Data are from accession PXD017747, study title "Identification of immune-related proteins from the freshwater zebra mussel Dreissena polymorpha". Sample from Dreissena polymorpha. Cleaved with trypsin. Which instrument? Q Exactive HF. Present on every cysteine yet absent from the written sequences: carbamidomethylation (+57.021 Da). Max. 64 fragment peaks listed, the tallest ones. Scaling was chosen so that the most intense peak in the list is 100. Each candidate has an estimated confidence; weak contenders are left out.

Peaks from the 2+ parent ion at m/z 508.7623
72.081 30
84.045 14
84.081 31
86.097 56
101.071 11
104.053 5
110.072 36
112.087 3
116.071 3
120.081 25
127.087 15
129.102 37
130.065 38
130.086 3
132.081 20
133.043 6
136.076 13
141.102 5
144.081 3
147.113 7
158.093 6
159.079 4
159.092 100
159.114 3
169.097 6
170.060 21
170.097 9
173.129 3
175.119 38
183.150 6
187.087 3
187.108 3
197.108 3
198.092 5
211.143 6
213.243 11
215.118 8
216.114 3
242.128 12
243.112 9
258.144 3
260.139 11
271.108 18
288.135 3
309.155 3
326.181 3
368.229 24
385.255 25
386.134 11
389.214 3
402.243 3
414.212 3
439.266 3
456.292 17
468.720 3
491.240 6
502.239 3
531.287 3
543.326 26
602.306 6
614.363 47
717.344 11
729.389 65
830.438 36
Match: WTDASAPIR (very strong)
Mods: none
Error: +1.3 ppm
Explained intensity: 51%
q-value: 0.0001
Interpreted peaks: {"Imm-W": 159.092, "y7+": 729.389, "Imm-L/I": 86.097, "y6+": 614.363, "y1+": 175.119, "y8+": 830.438, "y5+": 543.326, "y3+": 385.255, "y3-NH3+": 368.229, "y4+": 456.292, "a2+": 260.139, "PI-CO internal": 183.150, "y1-NH3+": 158.093, "AP internal": 169.097, "PI internal": 211.143, "AP-CO internal": 141.102, "Imm-R-NH3": 112.087, "b2+": 288.135, "y4-NH3+": 439.266}